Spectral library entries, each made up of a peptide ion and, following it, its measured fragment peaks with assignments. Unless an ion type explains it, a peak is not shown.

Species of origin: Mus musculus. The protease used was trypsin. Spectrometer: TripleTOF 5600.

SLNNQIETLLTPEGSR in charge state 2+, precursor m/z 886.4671
429.210; 153 b(4)
545.262; 999 y(5)
557.276; 229 b(5)
646.328; 478 y(6)
759.413; 326 y(7)
872.493; 478 y(8)
877.468; 249 precursor-H2O++
973.546; 229 y(9)
996.512; 305 b(9)-NH3
1013.534; 153 b(9)
1084.558; 229 y(10)-H2O
1102.566; 686 y(10)
1108.588; 153 b(10)-H2O
1109.615; 381 b(10)-NH3
1215.675; 784 y(11)
1227.647; 603 b(11)
Confidence: 99%